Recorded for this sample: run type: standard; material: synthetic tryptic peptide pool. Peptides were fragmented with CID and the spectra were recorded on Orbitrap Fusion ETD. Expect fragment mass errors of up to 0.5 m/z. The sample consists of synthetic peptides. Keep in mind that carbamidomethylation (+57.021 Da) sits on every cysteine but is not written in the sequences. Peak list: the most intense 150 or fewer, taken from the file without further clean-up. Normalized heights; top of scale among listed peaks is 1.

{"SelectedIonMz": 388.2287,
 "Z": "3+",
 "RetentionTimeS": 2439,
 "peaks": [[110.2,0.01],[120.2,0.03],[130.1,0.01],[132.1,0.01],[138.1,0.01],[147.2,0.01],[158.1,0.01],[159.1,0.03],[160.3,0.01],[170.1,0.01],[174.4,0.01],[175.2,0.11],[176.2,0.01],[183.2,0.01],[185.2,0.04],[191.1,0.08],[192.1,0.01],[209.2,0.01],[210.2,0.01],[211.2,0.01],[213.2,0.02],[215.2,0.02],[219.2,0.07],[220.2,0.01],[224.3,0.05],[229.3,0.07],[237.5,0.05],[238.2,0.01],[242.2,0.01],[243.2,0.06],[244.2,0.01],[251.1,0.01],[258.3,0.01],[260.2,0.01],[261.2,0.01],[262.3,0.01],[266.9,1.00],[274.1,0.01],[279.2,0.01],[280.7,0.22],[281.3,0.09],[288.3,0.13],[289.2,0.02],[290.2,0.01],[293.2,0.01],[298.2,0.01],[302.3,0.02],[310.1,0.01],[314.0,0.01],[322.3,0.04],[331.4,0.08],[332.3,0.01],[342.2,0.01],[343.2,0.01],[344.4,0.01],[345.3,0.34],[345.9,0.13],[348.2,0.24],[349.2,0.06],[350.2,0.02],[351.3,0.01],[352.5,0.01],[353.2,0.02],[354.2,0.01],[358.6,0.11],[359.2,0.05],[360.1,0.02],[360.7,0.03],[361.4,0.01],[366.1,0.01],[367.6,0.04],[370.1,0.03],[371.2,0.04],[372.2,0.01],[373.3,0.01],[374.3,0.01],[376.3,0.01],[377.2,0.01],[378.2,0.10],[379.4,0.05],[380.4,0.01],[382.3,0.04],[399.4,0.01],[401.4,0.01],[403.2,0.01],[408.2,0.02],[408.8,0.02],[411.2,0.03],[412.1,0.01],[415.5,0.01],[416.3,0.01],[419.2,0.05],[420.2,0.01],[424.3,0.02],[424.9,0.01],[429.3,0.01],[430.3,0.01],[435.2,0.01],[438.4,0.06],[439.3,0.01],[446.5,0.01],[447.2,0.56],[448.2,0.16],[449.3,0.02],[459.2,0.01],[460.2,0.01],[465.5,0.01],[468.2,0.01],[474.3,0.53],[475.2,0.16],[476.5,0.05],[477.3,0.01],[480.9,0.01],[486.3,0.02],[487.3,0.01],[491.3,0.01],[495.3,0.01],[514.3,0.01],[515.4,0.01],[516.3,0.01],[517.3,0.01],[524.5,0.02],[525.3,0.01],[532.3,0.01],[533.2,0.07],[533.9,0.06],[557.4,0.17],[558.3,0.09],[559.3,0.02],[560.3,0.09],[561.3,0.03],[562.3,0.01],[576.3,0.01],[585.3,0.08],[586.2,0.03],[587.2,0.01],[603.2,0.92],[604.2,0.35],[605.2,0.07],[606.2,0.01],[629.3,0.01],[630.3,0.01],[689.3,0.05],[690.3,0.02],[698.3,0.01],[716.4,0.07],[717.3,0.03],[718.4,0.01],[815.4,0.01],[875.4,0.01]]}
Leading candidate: PLHVIEWLR
Posterior probability: 99%
Modified residues: none
Elemental formula: C56H87N15O12
Intensity explained: 54%
Cleavages seen: 6 of 8
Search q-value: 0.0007
Neutral mass: 1161.664 Da
Fragment matches: imm W (159.1); y1 (175.2); b4(2+) (224.3); b5(2+) (280.7); y2 (288.3); b6(2+) (345.3); b3 (348.2); y5(2+) (358.6); y6(2+) (408.2); b7(2+) (438.4); b4 (447.2); b4 iso1 (448.2); y3 (474.3); y3 iso1 (475.2); b5 (560.3); b5 iso1 (561.3); y4-H2O (585.3); y4 (603.2); y4 iso1 (604.2); b6 (689.3); b6 iso1 (690.3); y5 (716.4); y5 iso1 (717.3)